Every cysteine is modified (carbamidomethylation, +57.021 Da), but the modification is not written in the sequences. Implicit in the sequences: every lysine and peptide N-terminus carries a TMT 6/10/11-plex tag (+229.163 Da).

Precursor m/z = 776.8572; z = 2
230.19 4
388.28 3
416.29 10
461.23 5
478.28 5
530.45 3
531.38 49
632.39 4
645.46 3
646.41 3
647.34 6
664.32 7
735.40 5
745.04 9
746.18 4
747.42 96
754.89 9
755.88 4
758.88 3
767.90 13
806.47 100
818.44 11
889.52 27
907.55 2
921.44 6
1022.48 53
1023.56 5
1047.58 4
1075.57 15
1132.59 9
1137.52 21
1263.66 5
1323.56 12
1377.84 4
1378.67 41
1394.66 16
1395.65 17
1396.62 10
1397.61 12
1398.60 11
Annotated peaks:
388.28 → a1
416.29 → b1
478.28 → y4
531.38 → b2
632.39 → b3
646.41 → y5-H2O
647.34 → y5-NH3
664.32 → y5
735.40 → y6
747.42 → b4
767.90 → prec-H2O++
806.47 → y7
818.44 → b5
889.52 → b6
921.44 → y8
1022.48 → y9
1023.56 → y9 iso1
1047.58 → a7
1075.57 → b7
1132.59 → b8
1137.52 → y10
1263.66 → b9
1378.67 → b10
Sequence: WDTDAAWGMDR
Chance of being right: 99%
Other contenders: n/a
Modified residues: only the fixed ones | Precursor mass error: +1.2 ppm | Bonds covered: 10 of 10 | Source protein: ADP-ribosylation factor GTPase-activating protein 2 (ARFGAP2, Q8N6H7) | Position in protein: 373-383 | Species: Homo sapiens | Neutral mass: 1551.700 Da

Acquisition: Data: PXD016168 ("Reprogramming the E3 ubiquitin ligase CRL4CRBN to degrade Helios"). The sample material stems from Homo sapiens. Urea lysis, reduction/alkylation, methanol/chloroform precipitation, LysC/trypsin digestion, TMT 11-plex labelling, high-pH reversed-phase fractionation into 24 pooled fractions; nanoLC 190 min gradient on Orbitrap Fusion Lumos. Sample details: run type: fraction series; strain: Jurkat; material: cells; health: T-cell acute lymphoblastic leukemia cell line; time: 4 hours; tmt channels: vehicle (DMSO) x3, ALV1 1 µM, ALV2 1 µM; fraction: 9. Proteins were digested with trypsin. Fragmentation was carried out by CID, with Orbitrap Fusion Lumos as the instrument. Fragment tolerance: 0.5 m/z.